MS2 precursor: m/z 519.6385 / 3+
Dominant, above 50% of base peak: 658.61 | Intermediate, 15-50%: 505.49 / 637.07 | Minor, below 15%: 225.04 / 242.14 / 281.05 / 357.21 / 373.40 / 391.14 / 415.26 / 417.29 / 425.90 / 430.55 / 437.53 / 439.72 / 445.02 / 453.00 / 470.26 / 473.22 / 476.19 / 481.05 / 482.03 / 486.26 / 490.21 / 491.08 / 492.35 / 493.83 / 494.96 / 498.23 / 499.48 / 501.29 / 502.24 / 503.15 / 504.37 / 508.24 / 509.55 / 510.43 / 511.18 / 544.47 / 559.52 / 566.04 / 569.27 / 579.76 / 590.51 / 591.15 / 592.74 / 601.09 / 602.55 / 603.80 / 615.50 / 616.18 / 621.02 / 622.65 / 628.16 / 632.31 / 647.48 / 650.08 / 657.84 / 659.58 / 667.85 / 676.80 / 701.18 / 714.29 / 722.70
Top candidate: LQDLVDKLQSK(+43.01)VK
Confidence: moderate
Runners-up: LQDLVDKLQSKVK(+43.01) [very weak]
Organism: Mus musculus
Measured neutral mass: 1555.894 Da
Annotation under the best match: 494.96 = y8++, 544.47 = y9++, 601.09 = y10++, 658.61 = y11++, 242.14 = b2, 357.21 = b3, 470.26 = b4

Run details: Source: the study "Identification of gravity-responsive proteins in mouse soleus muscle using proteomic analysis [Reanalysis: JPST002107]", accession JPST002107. Species of origin: Mus musculus. Conditions of this sample: strain: C57BL/6J; material: soleus muscle; treatment: hindlimb unloading. Proteins were proteolysed with trypsin. The experiment used LTQ Orbitrap Elite as its mass spectrometer. Fragment masses are of low resolution, good to about 0.5 m/z.